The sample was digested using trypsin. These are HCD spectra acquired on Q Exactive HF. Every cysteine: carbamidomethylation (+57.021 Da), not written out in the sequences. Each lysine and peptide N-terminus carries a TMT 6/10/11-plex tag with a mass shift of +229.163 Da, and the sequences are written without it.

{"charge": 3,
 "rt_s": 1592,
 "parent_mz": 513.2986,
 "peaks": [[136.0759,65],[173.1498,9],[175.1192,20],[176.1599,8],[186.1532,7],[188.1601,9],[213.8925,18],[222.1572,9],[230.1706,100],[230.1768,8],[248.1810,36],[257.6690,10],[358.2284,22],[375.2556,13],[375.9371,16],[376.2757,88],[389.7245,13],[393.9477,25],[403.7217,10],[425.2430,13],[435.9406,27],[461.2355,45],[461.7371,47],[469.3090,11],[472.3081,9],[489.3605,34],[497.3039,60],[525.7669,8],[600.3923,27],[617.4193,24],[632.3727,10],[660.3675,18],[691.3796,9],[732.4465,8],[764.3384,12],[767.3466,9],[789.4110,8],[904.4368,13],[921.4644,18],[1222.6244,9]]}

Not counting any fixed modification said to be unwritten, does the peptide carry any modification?
The answer is no.

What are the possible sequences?
QRYEDQLK - 99%

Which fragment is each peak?
immonium Y 136.0759
intact tag 230.1706
b2^2+ 257.6690
b1 358.2284
y1 376.2757
b4^2+ 403.7217
b5^2+ 461.2355
b5^2+ 13C 461.7371
y2 489.3605
b2-NH3 497.3039
y3-NH3 600.3923
y3 617.4193
b3-NH3 660.3675
y4 732.4465
b4-NH3 789.4110
b5-NH3 904.4368
b5 921.4644